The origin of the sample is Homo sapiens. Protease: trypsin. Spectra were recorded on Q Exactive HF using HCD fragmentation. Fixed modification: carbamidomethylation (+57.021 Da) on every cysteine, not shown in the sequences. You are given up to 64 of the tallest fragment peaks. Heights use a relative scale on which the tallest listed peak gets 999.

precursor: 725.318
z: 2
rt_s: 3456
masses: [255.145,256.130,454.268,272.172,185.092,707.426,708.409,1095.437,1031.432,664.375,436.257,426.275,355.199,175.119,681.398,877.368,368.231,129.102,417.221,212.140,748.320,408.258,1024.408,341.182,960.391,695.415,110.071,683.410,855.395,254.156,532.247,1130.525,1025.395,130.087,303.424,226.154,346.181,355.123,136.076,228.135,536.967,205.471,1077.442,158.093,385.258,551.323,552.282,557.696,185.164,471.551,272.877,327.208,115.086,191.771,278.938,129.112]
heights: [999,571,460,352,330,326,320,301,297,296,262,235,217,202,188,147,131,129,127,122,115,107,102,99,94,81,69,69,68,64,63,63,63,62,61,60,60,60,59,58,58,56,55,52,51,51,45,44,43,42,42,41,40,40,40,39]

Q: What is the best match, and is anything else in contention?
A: (+42.01)-AAAVAM(+15.99)ETDDAGNR
Est. probability: 99%

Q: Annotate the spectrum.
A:
y1: 175.119
y3: 346.181
y4: 417.221
y5: 532.247
y7: 748.320
y8: 877.368
y9: 1024.408
y10: 1095.437
b2: 185.092
b3: 256.130
b4: 355.199
y1-NH3: 158.093
a3: 228.135
immonium R: 129.112

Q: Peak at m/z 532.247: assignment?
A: The peak at m/z 532.247 belongs to y5, i.e. the last 5 residues (DAGNR), charge 1+.

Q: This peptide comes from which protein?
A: Mediator of RNA polymerase II transcription subunit 31 (MED31, Q9Y3C7), residues 2 to 15.